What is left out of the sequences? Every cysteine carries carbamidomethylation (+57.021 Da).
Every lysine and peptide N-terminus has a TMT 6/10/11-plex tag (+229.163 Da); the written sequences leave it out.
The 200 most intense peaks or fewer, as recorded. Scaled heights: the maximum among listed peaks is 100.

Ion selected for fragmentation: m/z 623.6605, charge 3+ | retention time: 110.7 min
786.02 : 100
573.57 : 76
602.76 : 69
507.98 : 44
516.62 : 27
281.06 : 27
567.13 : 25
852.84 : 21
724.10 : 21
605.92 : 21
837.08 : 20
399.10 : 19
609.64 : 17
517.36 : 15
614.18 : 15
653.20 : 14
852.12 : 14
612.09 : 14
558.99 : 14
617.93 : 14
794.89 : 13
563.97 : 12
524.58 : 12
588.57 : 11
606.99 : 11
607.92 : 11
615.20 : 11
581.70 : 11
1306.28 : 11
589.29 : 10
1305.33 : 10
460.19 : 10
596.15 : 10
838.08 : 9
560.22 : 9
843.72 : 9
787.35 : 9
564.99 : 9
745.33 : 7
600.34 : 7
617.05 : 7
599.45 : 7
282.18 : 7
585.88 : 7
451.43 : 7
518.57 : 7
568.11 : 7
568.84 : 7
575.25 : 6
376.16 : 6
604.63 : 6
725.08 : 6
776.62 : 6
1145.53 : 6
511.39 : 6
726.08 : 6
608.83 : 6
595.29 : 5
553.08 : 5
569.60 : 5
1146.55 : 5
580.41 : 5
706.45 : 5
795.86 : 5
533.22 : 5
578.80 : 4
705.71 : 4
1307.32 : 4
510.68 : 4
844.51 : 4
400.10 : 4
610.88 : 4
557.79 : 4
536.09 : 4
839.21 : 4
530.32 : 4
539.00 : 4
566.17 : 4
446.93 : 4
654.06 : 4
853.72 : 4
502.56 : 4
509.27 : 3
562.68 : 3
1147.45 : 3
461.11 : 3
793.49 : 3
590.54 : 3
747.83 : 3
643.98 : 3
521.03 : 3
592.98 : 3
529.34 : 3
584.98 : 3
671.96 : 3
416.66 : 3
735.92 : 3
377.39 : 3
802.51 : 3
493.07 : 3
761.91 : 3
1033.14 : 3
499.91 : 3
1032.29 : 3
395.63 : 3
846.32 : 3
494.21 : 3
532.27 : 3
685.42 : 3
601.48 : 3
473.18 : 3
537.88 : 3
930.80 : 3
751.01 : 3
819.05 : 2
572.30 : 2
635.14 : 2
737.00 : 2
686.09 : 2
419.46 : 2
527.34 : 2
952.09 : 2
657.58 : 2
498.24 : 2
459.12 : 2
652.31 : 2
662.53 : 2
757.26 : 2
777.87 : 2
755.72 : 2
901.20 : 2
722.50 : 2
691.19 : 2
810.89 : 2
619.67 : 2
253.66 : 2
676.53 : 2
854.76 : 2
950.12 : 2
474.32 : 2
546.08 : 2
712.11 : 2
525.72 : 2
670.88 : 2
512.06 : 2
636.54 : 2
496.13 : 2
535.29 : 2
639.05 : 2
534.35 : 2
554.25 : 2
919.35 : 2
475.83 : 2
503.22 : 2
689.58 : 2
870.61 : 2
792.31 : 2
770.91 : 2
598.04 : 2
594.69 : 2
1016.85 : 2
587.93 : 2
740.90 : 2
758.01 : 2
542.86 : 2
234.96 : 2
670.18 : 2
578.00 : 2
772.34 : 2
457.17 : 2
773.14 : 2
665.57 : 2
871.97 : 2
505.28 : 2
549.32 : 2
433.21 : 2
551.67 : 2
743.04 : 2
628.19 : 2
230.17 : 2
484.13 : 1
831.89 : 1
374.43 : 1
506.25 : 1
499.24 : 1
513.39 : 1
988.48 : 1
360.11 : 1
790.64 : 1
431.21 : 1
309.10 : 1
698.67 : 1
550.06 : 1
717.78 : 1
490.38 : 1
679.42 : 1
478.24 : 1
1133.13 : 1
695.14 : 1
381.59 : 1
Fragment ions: 281.06 -> y2, 563.97 -> y5, 724.10 -> y6, 837.08 -> y7, 460.19 -> b6++, 516.62 -> b7++, 1145.53 -> b8, 573.57 -> b8++, 1305.33 -> b9, 653.20 -> b9++, 794.89 -> b12++, 852.84 -> b13++, 507.98 -> b7-H2O++, 786.02 -> b12-H2O++, 725.08 -> y6 M+1, 838.08 -> y7 M+1, 1146.55 -> b8 M+1
ID: EVIFNSLLCPSVDF (confidence 65%) or something else (confidence 35%)
Precursor neutral mass: 1867.960 Da

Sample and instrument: Organism(s): Mus musculus. Digest: trypsin. For these spectra the fragmentation method was CID. Fragment m/z values are accurate only to about 0.5.